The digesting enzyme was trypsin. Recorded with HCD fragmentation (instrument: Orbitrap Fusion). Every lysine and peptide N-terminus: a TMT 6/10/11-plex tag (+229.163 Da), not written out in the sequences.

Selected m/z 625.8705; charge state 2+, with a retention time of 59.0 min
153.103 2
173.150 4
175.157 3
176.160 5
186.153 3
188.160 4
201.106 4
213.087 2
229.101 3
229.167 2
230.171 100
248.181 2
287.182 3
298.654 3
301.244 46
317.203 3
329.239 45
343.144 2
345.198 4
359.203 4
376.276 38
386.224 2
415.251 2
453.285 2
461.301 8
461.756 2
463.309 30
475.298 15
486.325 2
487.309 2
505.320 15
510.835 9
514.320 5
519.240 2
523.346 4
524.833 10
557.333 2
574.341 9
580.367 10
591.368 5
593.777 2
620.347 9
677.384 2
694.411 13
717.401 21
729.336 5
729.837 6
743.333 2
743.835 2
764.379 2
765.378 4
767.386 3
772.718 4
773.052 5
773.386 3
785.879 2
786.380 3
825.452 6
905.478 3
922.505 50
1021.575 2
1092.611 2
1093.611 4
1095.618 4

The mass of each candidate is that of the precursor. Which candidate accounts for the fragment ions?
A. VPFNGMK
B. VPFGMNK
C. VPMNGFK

Final answer: C, VPMNGFK. In terms of matched b and y ions, the counts are 5 for A, 5 for B and 9 for C.

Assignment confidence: 99%
Peak annotations: 230.171 [tag ion]; 301.244 [a1]; 329.239 [b1]; 343.144 [int(PMN)]; 376.276 [y1]; 461.756 [y6²⁺]; 523.346 [y2]; 557.333 [b3]; 580.367 [y3]; 677.384 [y4-NH3]; 694.411 [y4]; 825.452 [y5]; 905.478 [y6-NH3]; 922.505 [y6]